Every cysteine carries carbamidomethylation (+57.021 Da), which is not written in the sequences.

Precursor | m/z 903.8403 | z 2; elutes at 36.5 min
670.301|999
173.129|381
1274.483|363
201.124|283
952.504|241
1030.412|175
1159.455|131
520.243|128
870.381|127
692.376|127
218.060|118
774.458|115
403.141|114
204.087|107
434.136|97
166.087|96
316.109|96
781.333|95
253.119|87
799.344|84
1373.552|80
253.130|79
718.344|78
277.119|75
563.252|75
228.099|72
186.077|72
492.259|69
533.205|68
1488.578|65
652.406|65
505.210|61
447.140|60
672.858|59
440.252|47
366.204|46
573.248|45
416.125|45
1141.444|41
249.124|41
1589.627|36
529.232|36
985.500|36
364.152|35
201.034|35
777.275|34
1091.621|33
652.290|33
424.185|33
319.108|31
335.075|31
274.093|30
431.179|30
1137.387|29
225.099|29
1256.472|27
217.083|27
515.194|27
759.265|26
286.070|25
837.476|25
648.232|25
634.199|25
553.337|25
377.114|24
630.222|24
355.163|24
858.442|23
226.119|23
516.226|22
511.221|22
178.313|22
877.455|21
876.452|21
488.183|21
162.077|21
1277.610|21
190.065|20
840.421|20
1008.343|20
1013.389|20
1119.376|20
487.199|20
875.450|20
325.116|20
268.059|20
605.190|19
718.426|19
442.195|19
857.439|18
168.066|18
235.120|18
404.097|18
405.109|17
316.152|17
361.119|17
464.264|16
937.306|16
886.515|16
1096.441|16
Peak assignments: 316.11: y2 | 403.14: y3 | 516.23: y4 | 573.25: y5 | 670.30: y6 | 799.34: y7 | 870.38: y8 | 1030.41: y9 | 1159.46: y10 | 1274.48: y11 | 1373.55: y12 | 1488.58: y13 | 1589.63: y14 | 218.06: b2 | 319.11: b3 | 434.14: b4 | 533.21: b5 | 648.23: b6 | 777.28: b7 | 937.31: b8 | 1008.34: b9 | 1137.39: b10 | 652.29: y6-18 | 781.33: y7-18 | 1141.44: y10-18 | 1256.47: y11-18 | 416.13: b4-18 | 515.19: b5-18 | 630.22: b6-18 | 759.27: b7-18 | 1119.38: b10-18 | 190.07: a2 | 505.21: a5 | 173.13: int. LS-28 | 201.12: int. LS | 217.08: int. TD | 225.10: int. SH | 316.15: int. TDV | 355.16: int. AEPG | 361.12: int. ECA | 377.11: int. CTD | 405.11: int. DEC | 431.18: int. TDVD | 492.26: int. PGLSH
Peptide matches:
- GCTDVDECAEPGLSHC 0.99
Modifications: only the fixed ones
Molecular formula: C69H107N21O30S3
Cleavages seen: 13 of 15
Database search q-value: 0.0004
Taxon: Homo sapiens
Neutral mass: 1805.666 Da
Peptide ends: one end was not made by the enzyme
Order taken from the database: G1-C2, H15-C16

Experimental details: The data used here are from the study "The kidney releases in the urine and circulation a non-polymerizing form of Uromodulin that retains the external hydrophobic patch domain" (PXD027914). The material is from Homo sapiens. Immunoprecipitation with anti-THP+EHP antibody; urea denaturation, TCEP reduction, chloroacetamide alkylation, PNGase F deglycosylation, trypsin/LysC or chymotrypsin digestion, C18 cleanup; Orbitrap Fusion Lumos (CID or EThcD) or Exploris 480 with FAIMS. Experimental condition: method: Orbitrap Fusion Lumos, chymotrypsin digest, EThcD. Digestion enzyme: chymotrypsin. Fragmentation was done with HCD.